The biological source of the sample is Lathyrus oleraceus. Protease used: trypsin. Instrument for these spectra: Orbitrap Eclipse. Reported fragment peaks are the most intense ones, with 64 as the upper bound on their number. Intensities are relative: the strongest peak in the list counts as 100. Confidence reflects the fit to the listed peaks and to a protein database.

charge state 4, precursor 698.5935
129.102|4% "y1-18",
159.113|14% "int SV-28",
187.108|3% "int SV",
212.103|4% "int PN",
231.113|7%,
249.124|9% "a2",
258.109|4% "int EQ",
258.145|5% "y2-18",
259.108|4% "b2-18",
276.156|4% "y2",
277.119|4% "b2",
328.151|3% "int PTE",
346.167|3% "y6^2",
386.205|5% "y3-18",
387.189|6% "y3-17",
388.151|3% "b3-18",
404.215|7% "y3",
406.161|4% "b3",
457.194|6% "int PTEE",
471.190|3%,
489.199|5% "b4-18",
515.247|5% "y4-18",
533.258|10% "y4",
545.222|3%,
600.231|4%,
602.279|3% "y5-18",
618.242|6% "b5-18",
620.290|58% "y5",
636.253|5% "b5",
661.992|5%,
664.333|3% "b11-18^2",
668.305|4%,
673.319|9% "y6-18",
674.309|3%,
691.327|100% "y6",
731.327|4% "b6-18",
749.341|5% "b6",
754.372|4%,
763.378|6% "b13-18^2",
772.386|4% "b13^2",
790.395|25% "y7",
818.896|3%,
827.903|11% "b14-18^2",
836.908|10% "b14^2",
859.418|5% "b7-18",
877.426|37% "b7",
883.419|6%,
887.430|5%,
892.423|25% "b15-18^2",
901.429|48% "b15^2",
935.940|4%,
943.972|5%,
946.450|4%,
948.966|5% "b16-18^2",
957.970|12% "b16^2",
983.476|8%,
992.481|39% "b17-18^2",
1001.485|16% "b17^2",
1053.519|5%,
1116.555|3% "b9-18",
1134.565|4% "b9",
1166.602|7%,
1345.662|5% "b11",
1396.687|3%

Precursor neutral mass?
2790.345 Da, where the mass equals 4 times (m/z − 1.00728).

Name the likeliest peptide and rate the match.
1. EFETELKKEPNPTEEISVASEQEK [0.99]

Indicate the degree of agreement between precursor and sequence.
The error is +0.1 ppm, given a calculated m/z of 698.5935.

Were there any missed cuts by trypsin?
The missed-cleavage count is 2, with no cut after K7 and K8.

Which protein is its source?
Sec-independent protein translocase protein TATA, chloroplastic (TATA, Q9XH46, Pisum sativum), residues 102 to 125; number of other genes with the same peptide: 1.

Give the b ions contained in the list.
b2, b3, b5, b6, b7, b9, b11, b13, b14, b15, b16 and b17.